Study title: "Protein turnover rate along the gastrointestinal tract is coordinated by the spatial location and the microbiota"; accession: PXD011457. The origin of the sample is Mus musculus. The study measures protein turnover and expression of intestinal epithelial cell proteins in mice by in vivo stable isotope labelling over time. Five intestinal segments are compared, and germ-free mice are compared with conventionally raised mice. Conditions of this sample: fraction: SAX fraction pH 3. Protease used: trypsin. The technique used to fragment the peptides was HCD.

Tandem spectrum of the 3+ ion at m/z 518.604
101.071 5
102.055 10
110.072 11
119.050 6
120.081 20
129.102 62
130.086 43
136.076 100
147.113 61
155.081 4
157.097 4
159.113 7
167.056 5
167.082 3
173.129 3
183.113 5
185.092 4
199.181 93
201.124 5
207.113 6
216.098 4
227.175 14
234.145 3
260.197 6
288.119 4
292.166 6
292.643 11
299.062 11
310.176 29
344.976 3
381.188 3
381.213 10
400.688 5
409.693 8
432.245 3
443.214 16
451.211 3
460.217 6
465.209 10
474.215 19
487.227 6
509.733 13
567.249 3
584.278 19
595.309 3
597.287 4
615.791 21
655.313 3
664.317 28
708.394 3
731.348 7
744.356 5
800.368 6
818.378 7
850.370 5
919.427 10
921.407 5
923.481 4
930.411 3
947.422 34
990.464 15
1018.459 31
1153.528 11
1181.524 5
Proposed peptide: IIPGSRADFSEAYK
Conf.: 0.99
Modifications: none | Chemical formula: C70H108N18O22 | Theoretical neutral mass: 1552.7886 Da | Protein match: 2',3'-cyclic-nucleotide 3'-phosphodiesterase (Cnp, P16330) | Position in protein: 88-101 | Measured neutral mass: 1552.790 Da | Residues whose order the peaks leave open: G4-D8, S10-E11
Ions assigned:
136.08	imm Y
199.18	a2
129.10	y1-18
147.11	y1
130.09	y1-17
310.18	y2
664.32	y12^2+
615.79	y11^2+
120.08	imm F
584.28	internal PGSRAD
443.21	y12^3+
227.18	b2
381.21	y3
102.06	imm E
292.17	y2-18
744.36	y6
155.08	internal PG
597.29	y5
288.12	internal SEA
655.31	y12-18^2+
Further peaks fit a co-eluting peptide: ISQLYGDLK [z=2] - b2 201.12, y2 260.20, y4 432.25, y5 595.31, y6 708.39, y8 923.48